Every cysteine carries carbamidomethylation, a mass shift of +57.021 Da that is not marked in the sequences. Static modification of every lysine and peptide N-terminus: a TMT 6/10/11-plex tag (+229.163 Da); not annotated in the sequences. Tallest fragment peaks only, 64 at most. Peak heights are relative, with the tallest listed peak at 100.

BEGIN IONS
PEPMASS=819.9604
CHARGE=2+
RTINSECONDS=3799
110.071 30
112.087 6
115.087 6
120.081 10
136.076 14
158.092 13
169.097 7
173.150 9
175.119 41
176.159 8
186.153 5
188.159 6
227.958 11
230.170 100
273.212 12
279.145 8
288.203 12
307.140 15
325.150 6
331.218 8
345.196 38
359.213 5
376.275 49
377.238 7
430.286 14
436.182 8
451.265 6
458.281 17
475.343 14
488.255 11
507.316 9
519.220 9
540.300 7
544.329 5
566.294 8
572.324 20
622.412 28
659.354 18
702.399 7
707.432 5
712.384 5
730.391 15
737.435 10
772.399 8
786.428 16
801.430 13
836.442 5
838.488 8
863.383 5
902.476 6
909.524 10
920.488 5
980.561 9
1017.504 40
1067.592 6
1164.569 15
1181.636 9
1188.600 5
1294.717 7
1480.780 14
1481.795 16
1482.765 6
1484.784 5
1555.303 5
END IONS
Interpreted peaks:
120.081 → imm(F)
230.170 → cleaved tag
345.196 → b1
376.275 → y1
430.286 → a2
458.281 → b2
475.343 → y2
544.329 → a3
572.324 → b3
622.412 → y3
659.354 → b4
702.399 → a5
712.384 → b5-18
730.391 → b5
737.435 → y4
801.430 → b6
838.488 → y5
902.476 → b7
909.524 → y6
980.561 → y7
1017.504 → b8
1067.592 → y8
1164.569 → b9
1181.636 → y9
1294.717 → y10
Suggested sequence: DLNSAATDFVK
Posterior probability: 99%
Close rivals: none in contention
Chemical formula: C67[13C]8H121N15[15N]2O23 | Calculated mass: 1637.9030 Da | Precursor error: +2.0 ppm | Matched intensity: 55% | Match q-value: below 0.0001 | Observed mass: 1637.906 Da

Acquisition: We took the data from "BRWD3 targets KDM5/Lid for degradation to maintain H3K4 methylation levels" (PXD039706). The sample is from Drosophila melanogaster. Experimental condition: material: embryos; time: 18-24 h after egg laying; extract: anti-HA immunoprecipitation; mixed conditions: BRWD3-HA IP and Oregon-R control IP, 3 replicates each. Proteins were proteolysed with trypsin. Precursors were fragmented using HCD; instrument: Orbitrap Fusion.